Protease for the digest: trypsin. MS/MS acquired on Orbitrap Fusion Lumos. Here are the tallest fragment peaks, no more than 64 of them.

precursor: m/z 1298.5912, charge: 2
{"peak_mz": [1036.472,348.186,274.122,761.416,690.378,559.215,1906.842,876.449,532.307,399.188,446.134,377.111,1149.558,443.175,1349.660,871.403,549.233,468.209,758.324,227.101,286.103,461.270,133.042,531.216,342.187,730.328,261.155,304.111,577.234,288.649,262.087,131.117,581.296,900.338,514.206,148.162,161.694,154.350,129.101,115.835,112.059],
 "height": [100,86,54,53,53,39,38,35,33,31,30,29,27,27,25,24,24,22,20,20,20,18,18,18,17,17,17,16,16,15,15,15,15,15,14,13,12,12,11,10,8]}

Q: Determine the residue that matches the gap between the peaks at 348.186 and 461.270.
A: The gap comes to 113.084. The residue that fits is leucine or isoleucine (L/I), residue mass 113.084.

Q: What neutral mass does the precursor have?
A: By the relation M = (m/z − 1.00728) × 2, M is 2595.168 Da.

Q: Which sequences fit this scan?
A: LC(cam)TDSLPETDDSLLC(cam)DAGTAISGGK
Confidence: very high, 99%

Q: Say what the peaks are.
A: 129.101 (y1-18), 133.042 (imm C(cam)), 227.101 (internal PE), 261.155 (y3), 262.087 (internal C(cam)T), 274.122 (b2), 286.103 (internal TDS-18), 304.111 (internal TDS), 348.186 (y4), 377.111 (internal C(cam)TD), 443.175 (internal PETD), 461.270 (y5), 532.307 (y6), 549.233 (a5), 559.215 (b5-18), 577.234 (b5), 690.378 (y8), 761.416 (y9), 876.449 (y10), 1036.472 (y11), 1149.558 (y12), 1349.660 (y14), 1906.842 (b17)